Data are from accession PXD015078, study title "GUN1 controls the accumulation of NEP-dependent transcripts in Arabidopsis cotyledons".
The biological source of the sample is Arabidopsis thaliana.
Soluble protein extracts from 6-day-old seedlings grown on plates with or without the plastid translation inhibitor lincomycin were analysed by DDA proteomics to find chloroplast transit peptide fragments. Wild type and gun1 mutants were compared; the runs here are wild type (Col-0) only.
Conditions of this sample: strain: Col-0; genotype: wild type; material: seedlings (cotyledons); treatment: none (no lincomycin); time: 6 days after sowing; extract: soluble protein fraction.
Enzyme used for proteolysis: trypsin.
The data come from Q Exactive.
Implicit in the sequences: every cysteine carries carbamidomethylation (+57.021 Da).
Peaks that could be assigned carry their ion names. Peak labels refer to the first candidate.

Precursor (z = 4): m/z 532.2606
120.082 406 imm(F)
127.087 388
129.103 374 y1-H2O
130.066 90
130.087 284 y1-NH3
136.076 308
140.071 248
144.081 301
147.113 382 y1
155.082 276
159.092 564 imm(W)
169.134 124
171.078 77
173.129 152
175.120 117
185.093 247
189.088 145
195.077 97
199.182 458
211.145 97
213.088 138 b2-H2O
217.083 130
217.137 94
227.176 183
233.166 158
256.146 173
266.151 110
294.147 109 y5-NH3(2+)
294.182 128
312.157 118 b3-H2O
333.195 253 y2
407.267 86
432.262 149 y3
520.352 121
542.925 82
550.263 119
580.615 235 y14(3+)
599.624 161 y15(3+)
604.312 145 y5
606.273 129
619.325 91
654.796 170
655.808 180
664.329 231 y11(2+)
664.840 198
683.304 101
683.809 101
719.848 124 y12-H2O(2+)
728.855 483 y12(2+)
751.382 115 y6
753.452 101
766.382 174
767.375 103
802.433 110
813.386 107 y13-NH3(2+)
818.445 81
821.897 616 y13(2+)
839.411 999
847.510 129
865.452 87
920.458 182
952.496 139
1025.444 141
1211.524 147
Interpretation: ETVGPWEERPGHFGDVWK (prob. 99%)
Calculated monoisotopic mass: 2125.0017 Da
Cleavages seen: 10 of 17
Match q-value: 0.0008